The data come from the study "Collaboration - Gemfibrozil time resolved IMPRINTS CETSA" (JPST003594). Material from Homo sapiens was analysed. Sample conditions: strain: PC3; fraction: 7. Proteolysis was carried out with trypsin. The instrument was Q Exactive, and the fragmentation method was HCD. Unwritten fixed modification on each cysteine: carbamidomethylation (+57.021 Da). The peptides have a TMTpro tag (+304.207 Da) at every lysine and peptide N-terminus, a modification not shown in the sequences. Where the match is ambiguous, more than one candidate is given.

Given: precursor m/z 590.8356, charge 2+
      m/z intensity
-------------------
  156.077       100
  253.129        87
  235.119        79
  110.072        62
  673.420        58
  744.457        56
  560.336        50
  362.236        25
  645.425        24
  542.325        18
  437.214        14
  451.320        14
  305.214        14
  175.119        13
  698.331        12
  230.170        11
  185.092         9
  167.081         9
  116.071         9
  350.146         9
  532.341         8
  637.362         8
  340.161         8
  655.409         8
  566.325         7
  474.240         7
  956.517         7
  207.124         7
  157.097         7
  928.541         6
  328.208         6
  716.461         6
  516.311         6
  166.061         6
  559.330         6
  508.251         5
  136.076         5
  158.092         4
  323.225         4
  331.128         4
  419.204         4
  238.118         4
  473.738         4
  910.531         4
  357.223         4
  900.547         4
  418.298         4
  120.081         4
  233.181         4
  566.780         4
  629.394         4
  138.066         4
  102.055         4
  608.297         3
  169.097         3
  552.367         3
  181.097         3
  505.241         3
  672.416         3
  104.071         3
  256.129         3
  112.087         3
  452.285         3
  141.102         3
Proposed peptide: GPTLAPSPH - 99%
Chemical formula: C47[13C]7H86N12[15N]2O15; Theoretical neutral mass: 1179.6573 Da; Error: -0.5 ppm; Bond coverage: 7 of 8; Protein match: Atrophin-1 (ATN1, P54259); Protein positions: 349-357; Organism: Homo sapiens; Neutral mass: 1179.657 Da; Cleavage: one end was not made by the enzyme; Order not shown by the fragments: P2-T3
Peak labels: 156.077 (y1), 253.129 (y2), 235.119 (y2-H2O), 110.072 (immonium H), 673.420 (b4), 744.457 (b5), 560.336 (b3), 362.236 (b1), 645.425 (a4), 542.325 (b3-H2O), 437.214 (y4), 305.214 (whole tag), 185.092 (int(PS)), 167.081 (int(PS-H2O)), 532.341 (a3), 340.161 (y3), 655.409 (b4-H2O), 157.097 (int(PS-CO)), 928.541 (b7), 716.461 (a5), 508.251 (y5), 419.204 (y4-H2O), 238.118 (int(APS-H2O)), 910.531 (b7-H2O), 900.547 (a7), 138.066 (y1-H2O), 169.097 (int(AP)), 256.129 (int(APS)), 141.102 (int(AP-CO))